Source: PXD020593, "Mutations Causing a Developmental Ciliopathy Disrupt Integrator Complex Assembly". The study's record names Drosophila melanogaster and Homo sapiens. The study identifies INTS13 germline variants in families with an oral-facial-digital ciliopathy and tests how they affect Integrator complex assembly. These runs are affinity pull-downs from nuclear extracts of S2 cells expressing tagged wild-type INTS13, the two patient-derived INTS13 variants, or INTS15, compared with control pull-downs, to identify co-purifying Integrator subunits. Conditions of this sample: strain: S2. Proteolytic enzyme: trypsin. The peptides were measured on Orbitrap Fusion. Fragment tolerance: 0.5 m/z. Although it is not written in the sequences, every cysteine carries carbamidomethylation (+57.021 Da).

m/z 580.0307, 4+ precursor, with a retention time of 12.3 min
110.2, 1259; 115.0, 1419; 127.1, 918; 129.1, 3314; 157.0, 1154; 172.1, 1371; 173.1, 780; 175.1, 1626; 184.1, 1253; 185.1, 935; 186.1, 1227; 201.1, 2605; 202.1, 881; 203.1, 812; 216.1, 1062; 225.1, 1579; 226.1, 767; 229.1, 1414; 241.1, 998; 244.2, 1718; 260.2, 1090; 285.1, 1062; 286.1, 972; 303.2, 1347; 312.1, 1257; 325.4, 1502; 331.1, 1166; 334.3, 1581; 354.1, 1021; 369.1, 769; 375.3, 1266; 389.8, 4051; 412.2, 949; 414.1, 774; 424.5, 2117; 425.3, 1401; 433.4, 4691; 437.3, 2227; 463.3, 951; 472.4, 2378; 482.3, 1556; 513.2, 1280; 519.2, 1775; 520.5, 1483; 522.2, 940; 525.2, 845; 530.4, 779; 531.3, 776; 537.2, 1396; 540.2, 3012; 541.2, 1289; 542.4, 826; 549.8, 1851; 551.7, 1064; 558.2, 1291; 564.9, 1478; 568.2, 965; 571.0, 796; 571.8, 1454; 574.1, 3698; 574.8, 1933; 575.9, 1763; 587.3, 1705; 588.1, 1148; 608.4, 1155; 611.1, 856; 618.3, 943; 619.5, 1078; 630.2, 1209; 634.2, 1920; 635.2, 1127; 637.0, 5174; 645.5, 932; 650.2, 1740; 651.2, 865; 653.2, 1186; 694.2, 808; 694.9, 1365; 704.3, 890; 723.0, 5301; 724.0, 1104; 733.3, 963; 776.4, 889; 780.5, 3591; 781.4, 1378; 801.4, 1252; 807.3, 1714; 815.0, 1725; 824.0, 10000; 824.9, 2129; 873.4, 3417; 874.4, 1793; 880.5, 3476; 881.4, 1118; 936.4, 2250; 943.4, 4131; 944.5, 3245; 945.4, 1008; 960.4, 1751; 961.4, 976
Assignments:
- 175.1: y1 +R
- 303.2: y2 +K
- 519.2: y4 +SE
- 634.2: y5 +D
- 733.3: y6 +V
- 943.4: y8 +PL
- 637.0: y12++
- 694.2: y13++ +D
- 723.0: y14++ +G
- 780.5: y15++ +D
- 824.0: y16++ +S
- 880.5: y17++ +L
- 115.0: b2 +GG
- 172.1: b3 +G
- 229.1: b4 +G
- 558.2: b9
- 873.4: b12 +LSD
- 551.7: b15++ +GDG
- 414.1: y3-H2O
- 540.2: b9-H2O
- 541.2: b9-H2O M+1
- 874.4: b12 M+1
Call: GGGGGGSGALSDGDGSGKPLVDSEKR (prob. 0.99)
Modified residues: none
Monoisotopic mass: 2316.0942 Da
Precursor mass error: -0.2 ppm
Intensity explained: 34%
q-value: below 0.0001
Source protein: Activator protein 4 (crp, Q9V406)
Residues: 70-95
Species: Drosophila melanogaster
Precursor neutral mass: 2316.094 Da